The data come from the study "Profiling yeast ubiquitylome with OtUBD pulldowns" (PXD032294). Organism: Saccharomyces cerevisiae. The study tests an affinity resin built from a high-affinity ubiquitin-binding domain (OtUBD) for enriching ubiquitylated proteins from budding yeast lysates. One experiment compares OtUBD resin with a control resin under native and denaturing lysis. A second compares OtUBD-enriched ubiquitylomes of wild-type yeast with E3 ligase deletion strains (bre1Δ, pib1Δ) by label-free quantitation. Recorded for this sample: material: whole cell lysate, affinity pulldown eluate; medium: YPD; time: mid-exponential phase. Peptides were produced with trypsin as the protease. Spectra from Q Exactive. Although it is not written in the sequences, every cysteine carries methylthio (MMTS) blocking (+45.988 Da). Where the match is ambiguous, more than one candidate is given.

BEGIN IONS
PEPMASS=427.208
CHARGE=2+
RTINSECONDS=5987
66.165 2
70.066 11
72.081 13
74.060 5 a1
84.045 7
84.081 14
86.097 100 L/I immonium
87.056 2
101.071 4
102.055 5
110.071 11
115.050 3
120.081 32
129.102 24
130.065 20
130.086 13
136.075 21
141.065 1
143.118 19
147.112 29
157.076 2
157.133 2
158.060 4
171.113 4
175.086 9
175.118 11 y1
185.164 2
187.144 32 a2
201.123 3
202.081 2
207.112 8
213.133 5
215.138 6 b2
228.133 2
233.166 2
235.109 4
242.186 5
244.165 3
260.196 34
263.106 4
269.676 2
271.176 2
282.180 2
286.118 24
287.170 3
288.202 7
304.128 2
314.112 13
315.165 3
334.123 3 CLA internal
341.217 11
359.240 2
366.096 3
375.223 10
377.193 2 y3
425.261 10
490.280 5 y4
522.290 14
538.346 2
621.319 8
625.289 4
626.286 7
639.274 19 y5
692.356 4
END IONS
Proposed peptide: TLCLAMR - 0.95
Mods: only the fixed ones
Elemental formula: C34H64N10O9S3
Theoretical neutral mass: 852.4020 Da
Backbone bonds with an ion: 4 of 6
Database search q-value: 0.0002
Protein match: Phospholipid-transporting ATPase DRS2 (DRS2, P39524)
Position in protein: 756-762
Protein's organism: Saccharomyces cerevisiae
Neutral mass: 852.401 Da
Order not fixed by the main ion series: T1-L2, A5-M6